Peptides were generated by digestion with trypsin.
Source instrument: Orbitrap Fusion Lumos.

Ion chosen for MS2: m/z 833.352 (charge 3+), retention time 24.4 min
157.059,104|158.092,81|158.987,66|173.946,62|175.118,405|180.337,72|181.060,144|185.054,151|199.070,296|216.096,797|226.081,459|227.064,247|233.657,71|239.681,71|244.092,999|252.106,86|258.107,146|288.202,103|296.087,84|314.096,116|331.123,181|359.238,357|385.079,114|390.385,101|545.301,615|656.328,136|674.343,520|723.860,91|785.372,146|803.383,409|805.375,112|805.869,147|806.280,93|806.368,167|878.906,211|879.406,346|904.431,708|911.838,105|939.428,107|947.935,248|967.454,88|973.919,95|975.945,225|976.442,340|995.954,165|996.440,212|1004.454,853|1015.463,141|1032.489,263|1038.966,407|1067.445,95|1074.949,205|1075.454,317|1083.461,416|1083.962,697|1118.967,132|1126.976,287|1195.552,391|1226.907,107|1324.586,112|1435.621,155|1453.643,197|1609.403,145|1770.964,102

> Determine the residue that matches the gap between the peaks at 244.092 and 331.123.
gap=87.031; residue=serine (S); residue mass=87.032

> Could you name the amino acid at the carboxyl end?
Arginine, i.e. R.

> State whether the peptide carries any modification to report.
Yes, it carries carbamidomethylation on C4.

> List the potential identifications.
NESC(cam)GGHFREEYQTEEGEALR 99%

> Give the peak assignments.
y1 (175.118), y2 (288.202), y3 (359.238), y5 (545.301), y6 (674.343), y7 (803.383), y8 (904.431), y9 (1032.489), y10 (1195.552), y11 (1324.586), y12 (1453.643), y13++ (805.375), y14++ (878.906), y16++ (975.945), y17++ (1004.454), b2 (244.092), b3 (331.123), y1-NH3 (158.092), y6-H2O (656.328), y7-H2O (785.372), y9-NH3 (1015.463), y12-H2O (1435.621), b2-H2O (226.081), b2-NH3 (227.064), b3-NH3 (314.096), a2 (216.096), internal-GGH (252.106), internal-GEA (258.107), y14++ isotope (879.406), y16++ isotope (976.442)

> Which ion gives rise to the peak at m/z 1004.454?
The peak at m/z 1004.454 is the ion y17++, which here means the last 17 residues (GGHFREEYQTEEGEALR), charge 2+.

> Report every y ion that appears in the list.
y1, y2, y3, y5, y6, y7, y8, y9, y10, y11, y12, y13, y14, y16 and y17.

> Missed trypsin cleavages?
The enzyme failed to cut after R9, giving a count of 1.